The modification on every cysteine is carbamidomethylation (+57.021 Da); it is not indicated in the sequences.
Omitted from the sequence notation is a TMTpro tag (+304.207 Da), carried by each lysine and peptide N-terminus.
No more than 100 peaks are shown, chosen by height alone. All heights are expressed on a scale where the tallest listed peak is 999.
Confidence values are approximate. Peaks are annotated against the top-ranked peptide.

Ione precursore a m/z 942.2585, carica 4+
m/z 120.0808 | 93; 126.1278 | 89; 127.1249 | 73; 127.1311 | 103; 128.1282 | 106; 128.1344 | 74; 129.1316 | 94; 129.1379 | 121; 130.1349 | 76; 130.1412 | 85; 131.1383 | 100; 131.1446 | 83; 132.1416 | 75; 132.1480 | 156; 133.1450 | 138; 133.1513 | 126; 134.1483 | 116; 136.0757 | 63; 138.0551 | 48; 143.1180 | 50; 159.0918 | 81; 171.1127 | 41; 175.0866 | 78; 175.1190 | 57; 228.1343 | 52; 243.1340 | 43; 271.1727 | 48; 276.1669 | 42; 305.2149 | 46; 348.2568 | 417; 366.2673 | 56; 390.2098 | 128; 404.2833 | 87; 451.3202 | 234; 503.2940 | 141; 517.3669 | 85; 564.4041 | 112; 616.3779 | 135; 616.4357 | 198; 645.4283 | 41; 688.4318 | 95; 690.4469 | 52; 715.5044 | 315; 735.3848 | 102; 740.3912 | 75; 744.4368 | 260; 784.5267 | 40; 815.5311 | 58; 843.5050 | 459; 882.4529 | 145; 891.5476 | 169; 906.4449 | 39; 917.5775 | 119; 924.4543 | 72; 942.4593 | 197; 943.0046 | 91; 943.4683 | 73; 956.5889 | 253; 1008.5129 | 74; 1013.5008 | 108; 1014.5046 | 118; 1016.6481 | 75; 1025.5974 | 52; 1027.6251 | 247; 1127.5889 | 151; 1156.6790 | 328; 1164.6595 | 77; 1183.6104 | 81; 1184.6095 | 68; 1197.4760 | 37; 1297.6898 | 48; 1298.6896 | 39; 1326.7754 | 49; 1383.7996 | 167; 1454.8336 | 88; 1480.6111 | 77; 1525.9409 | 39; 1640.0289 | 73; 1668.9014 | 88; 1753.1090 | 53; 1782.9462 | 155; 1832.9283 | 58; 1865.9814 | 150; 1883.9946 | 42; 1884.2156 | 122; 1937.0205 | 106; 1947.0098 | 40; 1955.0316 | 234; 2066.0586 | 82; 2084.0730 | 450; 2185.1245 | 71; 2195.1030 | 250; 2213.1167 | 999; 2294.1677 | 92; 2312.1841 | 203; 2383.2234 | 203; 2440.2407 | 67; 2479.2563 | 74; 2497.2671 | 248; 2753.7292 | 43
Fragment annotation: 2213.1167 (b(17)), 843.5050 (y(7)), 2084.0730 (b(16)), 1156.6790 (y(10)), 715.5044 (b(4)), 744.4368 (y(6)), 956.5889 (y(8)), 2195.1030 (b(17)-H2O), 2497.2671 (b(21)), 1027.6251 (y(9)), 1955.0316 (b(15)), 2312.1841 (b(18)), 2383.2234 (b(19)), 616.4357 (b(3)), 1383.7996 (y(13)), 132.1480 (reporter ion), 1782.9462 (b(13)), 1865.9814 (b(14)-H2O), 503.2940 (y(4)), 133.1450 (reporter ion), 616.3779 (y(5)), 390.2098 (y(3)), 133.1513 (reporter ion), 129.1379 (reporter ion), 917.5775 (b(5)), 134.1483 (reporter ion), 128.1282 (reporter ion), 1937.0205 (b(15)-H2O), 127.1311 (reporter ion), 131.1383 (reporter ion), 129.1316 (reporter ion), 2294.1677 (b(18)-H2O), 126.1278 (reporter ion), 1668.9014 (b(12)), 1454.8336 (y(14)), 404.2833 (b(1)), 130.1412 (reporter ion), 517.3669 (b(2)), 131.1446 (reporter ion), 2066.0586 (b(16)-H2O), 1183.6104 (b(19)-NH3 2+), 159.0918 (W immonium), 130.1349 (reporter ion), 132.1416 (reporter ion), 1016.6481 (b(6)), 128.1344 (reporter ion), 2479.2563 (b(21)-H2O), 127.1249 (reporter ion), 2185.1245 (a(17)), 2440.2407 (b(20)), 175.1190 (y(1)), 228.1343 (int. VQ), 143.1180 (int. VA-CO), 1326.7754 (y(12)), 305.2149 (tag ion), 243.1340 (int. IE), 1883.9946 (b(14)), 276.1669 (y(2)), 171.1127 (int. VA)
Potential peptides:
#1 VIVVW(ox)VGTNNHENTAEEVAGGIEAIVQLINTR [90%]
Calculated monoisotopic mass: 3765.0022 Da | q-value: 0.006 | Stretches of unproven order: G7-E12

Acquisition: This sample is of Rattus norvegicus origin. Cleaved with trypsin. Instrument of acquisition: Q Exactive HF.